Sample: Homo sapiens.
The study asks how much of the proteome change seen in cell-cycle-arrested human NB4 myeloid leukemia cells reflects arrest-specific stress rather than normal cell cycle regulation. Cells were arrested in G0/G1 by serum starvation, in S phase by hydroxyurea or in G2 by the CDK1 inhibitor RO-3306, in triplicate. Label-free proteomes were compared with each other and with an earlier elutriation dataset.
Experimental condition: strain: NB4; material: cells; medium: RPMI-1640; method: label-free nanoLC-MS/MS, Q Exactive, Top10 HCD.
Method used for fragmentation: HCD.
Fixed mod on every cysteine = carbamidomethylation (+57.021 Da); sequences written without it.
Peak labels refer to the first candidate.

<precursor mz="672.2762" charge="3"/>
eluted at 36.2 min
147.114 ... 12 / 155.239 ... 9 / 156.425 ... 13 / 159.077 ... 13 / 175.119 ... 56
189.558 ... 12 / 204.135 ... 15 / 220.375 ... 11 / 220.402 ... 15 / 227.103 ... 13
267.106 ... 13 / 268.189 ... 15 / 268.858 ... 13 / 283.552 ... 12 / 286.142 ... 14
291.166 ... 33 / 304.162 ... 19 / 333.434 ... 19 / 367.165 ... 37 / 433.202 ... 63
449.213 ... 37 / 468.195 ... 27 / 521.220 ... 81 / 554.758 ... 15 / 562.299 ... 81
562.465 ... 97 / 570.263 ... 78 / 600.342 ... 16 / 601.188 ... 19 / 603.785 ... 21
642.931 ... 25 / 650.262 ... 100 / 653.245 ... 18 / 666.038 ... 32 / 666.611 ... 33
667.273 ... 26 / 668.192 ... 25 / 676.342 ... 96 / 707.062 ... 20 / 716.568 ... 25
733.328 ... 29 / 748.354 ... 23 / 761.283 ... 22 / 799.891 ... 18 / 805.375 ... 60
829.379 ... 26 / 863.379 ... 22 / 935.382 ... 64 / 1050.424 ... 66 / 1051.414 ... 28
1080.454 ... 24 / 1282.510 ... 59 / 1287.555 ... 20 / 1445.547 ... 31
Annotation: {"y1": 175.119, "y2": 304.162, "y3": 433.202, "y4": 570.263, "y5": 733.328, "y5^2+": 367.165, "y7": 935.382, "y7^2+": 468.195, "y8": 1050.424, "b3": 449.213, "b4": 562.299, "b5": 676.342, "b6": 805.375, "b8": 1080.454, "b10": 1282.510, "b11": 1445.547, "precursor-NH3^3+": 666.611, "internal HE": 267.106}
Top candidate: REYINECDSDYHEER
Posterior probability: 0.99
Theoretical neutral mass: 2013.8123 Da | Error: -2.7 ppm | Intensity explained: 49% | Cleavages seen: 11 of 14 | Protein's organism: Homo sapiens | Measured neutral mass: 2013.807 Da